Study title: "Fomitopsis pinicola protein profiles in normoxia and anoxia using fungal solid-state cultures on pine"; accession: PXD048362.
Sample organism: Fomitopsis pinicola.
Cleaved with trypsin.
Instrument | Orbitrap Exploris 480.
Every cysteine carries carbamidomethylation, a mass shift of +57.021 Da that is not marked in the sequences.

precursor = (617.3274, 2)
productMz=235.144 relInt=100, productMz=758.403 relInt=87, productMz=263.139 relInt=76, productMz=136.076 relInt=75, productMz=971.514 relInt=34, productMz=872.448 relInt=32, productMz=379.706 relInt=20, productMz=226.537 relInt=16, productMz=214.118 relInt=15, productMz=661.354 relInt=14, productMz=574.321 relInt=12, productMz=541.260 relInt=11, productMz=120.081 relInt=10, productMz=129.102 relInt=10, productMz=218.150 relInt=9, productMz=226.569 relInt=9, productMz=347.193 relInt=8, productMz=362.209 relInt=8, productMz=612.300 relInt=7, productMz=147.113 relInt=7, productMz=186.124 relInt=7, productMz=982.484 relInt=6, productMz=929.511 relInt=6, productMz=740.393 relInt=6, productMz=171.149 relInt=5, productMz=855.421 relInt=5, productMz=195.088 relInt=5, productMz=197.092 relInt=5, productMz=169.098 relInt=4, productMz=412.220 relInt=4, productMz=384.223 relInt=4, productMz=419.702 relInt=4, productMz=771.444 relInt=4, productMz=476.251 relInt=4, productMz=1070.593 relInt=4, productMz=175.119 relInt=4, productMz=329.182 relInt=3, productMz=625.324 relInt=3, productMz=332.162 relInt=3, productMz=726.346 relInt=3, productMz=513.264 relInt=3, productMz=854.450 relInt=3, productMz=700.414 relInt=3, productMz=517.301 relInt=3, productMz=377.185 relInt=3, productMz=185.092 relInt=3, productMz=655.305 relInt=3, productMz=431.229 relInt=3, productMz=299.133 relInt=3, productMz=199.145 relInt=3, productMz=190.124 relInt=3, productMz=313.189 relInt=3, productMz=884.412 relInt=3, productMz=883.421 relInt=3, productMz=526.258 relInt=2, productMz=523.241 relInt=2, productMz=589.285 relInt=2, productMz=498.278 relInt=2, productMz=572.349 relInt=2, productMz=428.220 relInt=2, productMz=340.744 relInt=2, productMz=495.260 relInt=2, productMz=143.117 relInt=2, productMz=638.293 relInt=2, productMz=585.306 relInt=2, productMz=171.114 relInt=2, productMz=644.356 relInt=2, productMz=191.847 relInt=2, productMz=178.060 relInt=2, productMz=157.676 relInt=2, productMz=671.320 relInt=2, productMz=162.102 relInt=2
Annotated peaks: 147.113 -> y1, 218.150 -> y2, 347.193 -> y3, 517.301 -> y5, 574.321 -> y6, 661.354 -> y7, 758.403 -> y8, 379.706 -> y8²⁺, 872.448 -> y9, 971.514 -> y10, 1070.593 -> y11, 263.139 -> b2, 362.209 -> b3, 476.251 -> b4, 129.102 -> y1-H2O, 329.182 -> y3-H2O, 740.393 -> y8-H2O, 855.421 -> y9-NH3, 428.220 -> y9-NH3²⁺, 235.144 -> a2, 143.117 -> internal GL-CO, 171.114 -> internal GL, 171.149 -> internal VV-CO, 185.092 -> internal PS, 186.124 -> internal VN-CO, 199.145 -> internal VV, 214.118 -> internal VN, 299.133 -> internal NPS, 313.189 -> internal VVN, 412.220 -> internal PSGGL, 541.260 -> internal PSGGLE, 136.076 -> Imm-Y
Suggested sequence: YVVNPSGGLEAK - 0.99
PTMs: none; Chemical formula: C55H88N14O18; Theoretical neutral mass: 1232.6401 Da; Precursor mass error: +0.1 ppm; Intensity explained: 79%; Cleavages seen: 10 of 11; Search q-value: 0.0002; Residues the ladder does not order: G8-L9
Likely co-fragmented peptide: TGFGTAQGQLVR, 2+, precursor 617.83. Ions: 175.119 -> y1, 572.349 -> y5, 700.414 -> y6, 771.444 -> y7, 929.511 -> y9